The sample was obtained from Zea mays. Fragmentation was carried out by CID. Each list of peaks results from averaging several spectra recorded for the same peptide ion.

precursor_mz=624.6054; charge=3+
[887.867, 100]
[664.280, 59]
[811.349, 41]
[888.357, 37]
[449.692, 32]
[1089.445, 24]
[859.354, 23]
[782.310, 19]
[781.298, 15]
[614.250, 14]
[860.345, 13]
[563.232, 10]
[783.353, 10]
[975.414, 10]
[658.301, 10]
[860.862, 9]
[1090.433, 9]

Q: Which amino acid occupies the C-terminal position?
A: R = arginine.

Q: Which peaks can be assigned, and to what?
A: 563.232 y_5, 664.280 y_6 +T, 811.349 y_7 +F, 1089.445 y_9 +DY, 859.354 y_15(2+), 887.867 y_16(2+) +G, 783.353 b_8, 449.692 b_9(2+) +D, 888.357 y_16(2+)+i, 1090.433 y_9+i

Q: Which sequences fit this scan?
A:
- PGGVMFGHDYFTSADDR (prob. 0.99)

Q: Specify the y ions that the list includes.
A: y5, y6, y7, y9, y15 and y16.